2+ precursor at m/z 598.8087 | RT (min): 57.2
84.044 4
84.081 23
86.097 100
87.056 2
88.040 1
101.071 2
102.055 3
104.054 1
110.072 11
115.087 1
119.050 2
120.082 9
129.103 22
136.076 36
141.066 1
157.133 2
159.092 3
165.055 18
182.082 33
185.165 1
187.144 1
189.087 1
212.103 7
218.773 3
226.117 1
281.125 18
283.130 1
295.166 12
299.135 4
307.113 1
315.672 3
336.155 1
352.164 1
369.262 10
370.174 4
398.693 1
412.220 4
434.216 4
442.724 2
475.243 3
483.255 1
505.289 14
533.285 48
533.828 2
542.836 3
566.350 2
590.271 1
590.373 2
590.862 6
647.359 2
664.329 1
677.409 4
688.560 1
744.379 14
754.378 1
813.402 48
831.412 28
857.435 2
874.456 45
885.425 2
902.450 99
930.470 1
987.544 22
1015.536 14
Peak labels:
- Imm-L/I, 86.10
- Imm-N, 87.06
- Imm-Y, 136.08
- y(1), 182.08
- int(PN), 212.10
- int(PNS-H2O), 281.13
- y(2), 295.17
- int(PNS), 299.14
- b(5) 2+, 315.67
- int(PNSA), 370.17
- b(3), 434.22
- b(8)-H2O 2+, 442.72
- int(PNSAI), 483.26
- a(4), 505.29
- b(4), 533.29
- y(6), 664.33
- b(6), 744.38
- b(7)-H2O, 813.40
- b(7), 831.41
- a(8), 874.46
- b(8)-NH3, 885.43
- b(8), 902.45
- a(9), 987.54
- b(9), 1015.54
ID: RYNVPNSAIY (confident)
Mods: none
Chemical formula: C54H81N15O16
Theoretical neutral mass: 1195.5986 Da
Error: +3.6 ppm
Explained intensity: 78%
Protein: Protein polybromo-1 (PBRM1, Q86U86)
Observed mass: 1195.603 Da
Residues whose order the peaks leave open: R1-N3

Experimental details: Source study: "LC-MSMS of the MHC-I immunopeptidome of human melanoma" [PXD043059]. The sample derives from Homo sapiens. The sample: extract: MHC class I immunoprecipitated peptides. The experiment did not involve protease digestion of the sample. Mass spectrometer used: orbitrap.